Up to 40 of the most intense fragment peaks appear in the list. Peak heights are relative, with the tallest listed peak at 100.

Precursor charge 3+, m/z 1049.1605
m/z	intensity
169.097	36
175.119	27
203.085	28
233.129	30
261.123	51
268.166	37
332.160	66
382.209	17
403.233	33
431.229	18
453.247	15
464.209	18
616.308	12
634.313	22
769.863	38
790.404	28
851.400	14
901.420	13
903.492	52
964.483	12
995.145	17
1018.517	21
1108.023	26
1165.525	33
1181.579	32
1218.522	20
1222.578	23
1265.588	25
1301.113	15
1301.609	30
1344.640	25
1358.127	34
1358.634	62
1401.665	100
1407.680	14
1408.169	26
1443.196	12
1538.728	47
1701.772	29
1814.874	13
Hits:
  YPAVNASIDGDDIIYHGYYDIGVAVSSDR (prob. 0.99)
Modified residues: none; Molecular formula: C140H205N35O48; Precursor error: -2.5 ppm; Matched intensity: 92%; Bonds covered: 20 of 28; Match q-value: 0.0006
Peak assignments:
1401.665 → y13
332.160 → b3
1358.634 → y25(2+) iso1
903.492 → y9
261.123 → b2
1538.728 → y14
769.863 → y14(2+)
268.166 → internal PAV
169.097 → internal PA
1358.127 → y25(2+)
403.233 → a4
1165.525 → y21(2+)
1181.579 → y11
233.129 → a2
1301.609 → y24(2+) iso1
1701.772 → y15
790.404 → y8
175.119 → y1
1108.023 → y20(2+)
1265.588 → y23(2+)
1344.640 → y12
634.313 → y6
1018.517 → y10
1218.522 → b12
464.209 → y4
431.229 → b4
382.209 → internal PAVN
1301.113 → y24(2+)
453.247 → internal PAVNA
851.400 → y15(2+)
1407.680 → y26(2+)
1814.874 → y16
901.420 → b17(2+)
1443.196 → y27(2+)
964.483 → y17(2+)
616.308 → b6

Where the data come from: Peptides were generated by digestion with trypsin. The mass spectrometer was Orbitrap Exploris 240.